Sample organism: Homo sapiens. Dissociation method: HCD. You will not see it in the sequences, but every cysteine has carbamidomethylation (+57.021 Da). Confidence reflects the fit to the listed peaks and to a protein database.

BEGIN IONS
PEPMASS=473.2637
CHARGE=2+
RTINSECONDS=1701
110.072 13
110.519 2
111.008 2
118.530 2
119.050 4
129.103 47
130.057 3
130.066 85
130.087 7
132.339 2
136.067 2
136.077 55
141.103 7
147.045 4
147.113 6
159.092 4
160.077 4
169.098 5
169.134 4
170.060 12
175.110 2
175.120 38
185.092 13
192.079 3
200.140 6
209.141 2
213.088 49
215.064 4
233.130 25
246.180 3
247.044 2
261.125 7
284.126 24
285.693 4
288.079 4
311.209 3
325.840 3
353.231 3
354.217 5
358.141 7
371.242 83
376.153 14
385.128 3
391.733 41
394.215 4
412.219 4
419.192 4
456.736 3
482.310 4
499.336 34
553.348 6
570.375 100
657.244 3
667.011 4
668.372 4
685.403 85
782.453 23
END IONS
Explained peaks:
570.375	y5
685.403	y6
371.242	y3
136.077	Imm-Y
213.088	internal-PD
391.733	y7^2+
175.120	y1
499.336	y4
233.130	a2
284.126	internal-PDA
782.453	y7
376.153	b3
185.092	internal-PD-28
358.141	b3-18
261.125	b2
200.140	internal-AK
553.348	y5-17
354.217	y3-17
668.372	y6-17
482.310	y4-17
285.693	y5^2+
412.219	internal-PDAK
353.231	y3-18
What it could be: {"YPDAKPVR": 0.99}
Calculated monoisotopic mass: 944.5080 Da; Mass error: +5.2 ppm; Matched intensity: 71%; Cleavages seen: 6 of 7; Source protein: E3 ubiquitin-protein ligase ARIH1 (ARIH1, Q9Y4X5); Position in protein: 289-296; Organism: Homo sapiens; Observed mass: 944.513 Da; Order not fixed by the main ion series: P6-V7